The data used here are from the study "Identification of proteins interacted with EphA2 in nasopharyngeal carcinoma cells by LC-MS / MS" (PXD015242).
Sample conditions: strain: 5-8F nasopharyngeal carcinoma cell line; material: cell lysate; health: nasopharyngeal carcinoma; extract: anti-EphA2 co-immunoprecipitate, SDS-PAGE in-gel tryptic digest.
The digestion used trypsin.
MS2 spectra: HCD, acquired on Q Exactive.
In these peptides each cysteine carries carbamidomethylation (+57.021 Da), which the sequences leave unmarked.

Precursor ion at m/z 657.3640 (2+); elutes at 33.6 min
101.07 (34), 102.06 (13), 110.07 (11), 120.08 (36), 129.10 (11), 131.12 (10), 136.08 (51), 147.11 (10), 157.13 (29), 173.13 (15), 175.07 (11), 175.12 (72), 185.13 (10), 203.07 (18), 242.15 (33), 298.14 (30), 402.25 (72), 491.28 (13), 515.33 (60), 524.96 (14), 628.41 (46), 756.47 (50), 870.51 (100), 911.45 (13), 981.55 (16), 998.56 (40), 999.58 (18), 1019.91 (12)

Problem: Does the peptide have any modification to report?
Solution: No modification to report.

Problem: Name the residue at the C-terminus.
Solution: R, arginine.

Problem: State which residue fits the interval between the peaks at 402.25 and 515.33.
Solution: The residue matching the gap of 113.08 is leucine or isoleucine (L/I), residue mass 113.08.

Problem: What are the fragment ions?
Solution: 101.07 -> imm. Q, 175.07 -> a2, 175.12 -> y1, 203.07 -> b2, 242.15 -> internal LQ, 298.14 -> b3-H2O, 402.25 -> y3, 491.28 -> y8-NH3++, 515.33 -> y4, 628.41 -> y5, 756.47 -> y6, 870.51 -> y7, 981.55 -> y8-NH3

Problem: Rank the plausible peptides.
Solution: DSLQNQLINIR (99%)